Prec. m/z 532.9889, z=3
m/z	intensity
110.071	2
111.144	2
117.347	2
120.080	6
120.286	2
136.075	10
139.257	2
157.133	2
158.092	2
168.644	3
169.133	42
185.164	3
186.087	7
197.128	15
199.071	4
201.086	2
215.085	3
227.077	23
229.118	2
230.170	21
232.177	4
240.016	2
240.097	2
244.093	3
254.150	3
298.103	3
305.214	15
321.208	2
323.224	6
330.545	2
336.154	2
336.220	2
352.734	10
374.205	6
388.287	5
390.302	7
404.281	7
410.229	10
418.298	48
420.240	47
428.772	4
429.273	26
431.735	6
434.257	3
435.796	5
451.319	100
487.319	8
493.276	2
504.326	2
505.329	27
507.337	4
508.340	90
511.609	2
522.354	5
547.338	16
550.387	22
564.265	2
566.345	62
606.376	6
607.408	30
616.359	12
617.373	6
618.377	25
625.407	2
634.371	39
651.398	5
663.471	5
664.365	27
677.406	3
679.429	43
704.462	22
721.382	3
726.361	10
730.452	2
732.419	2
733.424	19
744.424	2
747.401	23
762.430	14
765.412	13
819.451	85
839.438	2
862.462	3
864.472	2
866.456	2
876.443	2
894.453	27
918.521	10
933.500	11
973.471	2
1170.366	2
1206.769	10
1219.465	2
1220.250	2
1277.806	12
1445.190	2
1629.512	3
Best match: [TMTpro]-LSEQGVLDK[TMTpro] (very strong, 99%)
PTMs: a TMTpro tag on the N-terminus and a TMTpro tag on K9; Chemical formula: C58[13C]14H123N13[15N]4O22; Monoisotopic mass: 1595.9380 Da; Precursor mass error: +4.3 ppm; Intensity explained: 39%; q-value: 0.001; Order taken from the database: none
Fragment matches: 305.21 -> tag ion; 390.30 -> a1; 418.30 -> b1; 451.32 -> y1; 487.32 -> b2-18; 505.33 -> b2; 566.35 -> y2; 606.38 -> a3; 616.36 -> b3-18; 634.37 -> b3; 679.43 -> y3; 744.42 -> b4-18; 762.43 -> b4; 819.45 -> b5; 918.52 -> b6

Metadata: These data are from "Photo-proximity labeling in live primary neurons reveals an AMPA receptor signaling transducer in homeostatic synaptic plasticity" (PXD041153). The sample comes from Rattus norvegicus. Experimental condition: material: primary neurons. Proteins were proteolysed with trypsin. Analysis was carried out on Orbitrap Exploris 480. These are deconvoluted peaks, so an ion of higher charge, the precursor included, can appear at its 1+ m/z.